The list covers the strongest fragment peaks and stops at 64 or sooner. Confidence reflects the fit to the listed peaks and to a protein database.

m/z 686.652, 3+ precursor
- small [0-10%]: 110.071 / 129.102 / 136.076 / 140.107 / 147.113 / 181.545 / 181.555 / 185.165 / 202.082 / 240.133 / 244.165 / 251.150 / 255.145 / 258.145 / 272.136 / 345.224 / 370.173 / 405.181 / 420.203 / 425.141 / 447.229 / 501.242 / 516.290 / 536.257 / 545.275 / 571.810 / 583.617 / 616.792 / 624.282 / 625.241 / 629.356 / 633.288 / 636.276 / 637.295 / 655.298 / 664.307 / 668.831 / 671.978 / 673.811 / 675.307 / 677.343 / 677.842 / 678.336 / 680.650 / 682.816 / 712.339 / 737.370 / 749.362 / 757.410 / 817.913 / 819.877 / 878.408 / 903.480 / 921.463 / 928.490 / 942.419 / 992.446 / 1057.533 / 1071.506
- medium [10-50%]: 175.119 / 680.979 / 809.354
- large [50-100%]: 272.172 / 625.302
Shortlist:
* HGDDLRN(deam)TRNEISEMNR (firm)
Modified residues: deamidation on N7 | Elemental formula: C80H132N30O32S | Bonds covered: 10 of 16 | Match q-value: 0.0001 | Protein: Keratin, type II cytoskeletal 7 (KRT7, P08729) | Measured neutral mass: 2056.934 Da | Residues the ladder does not order: H1-D3, L5-R6, T8-R9, S13-E14, M15-N16
Marked peaks: 175.119 = y1; 420.203 = y3; 636.276 = y5; 749.362 = y6; 878.408 = y7; 992.446 = y8; 625.302 = y10²⁺; 682.816 = y11²⁺; 583.617 = y14³⁺; 425.141 = b4; 809.354 = b7; 405.181 = b7²⁺; 655.298 = b11²⁺; 819.877 = b14²⁺; 942.419 = b16²⁺; 272.136 = y2-NH3; 616.792 = y10-NH3²⁺; 673.811 = y11-H2O²⁺; 680.650 = prec-H2O³⁺; 680.979 = prec-NH3³⁺; 501.242 = internal-TRNE; 110.071 = Imm-H

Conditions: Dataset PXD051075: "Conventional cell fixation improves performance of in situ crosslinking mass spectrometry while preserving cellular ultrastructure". Organisms in this study: Escherichia coli and Homo sapiens. The sample: strain: A549; material: cells; treatment: 4% formaldehyde fixation; dose: 1 mM labeling reagent; time: 30 min labeling; medium: Ham's F-12K with 10% FBS. Protease: trypsin. MS2 spectra: HCD, acquired on Orbitrap Eclipse.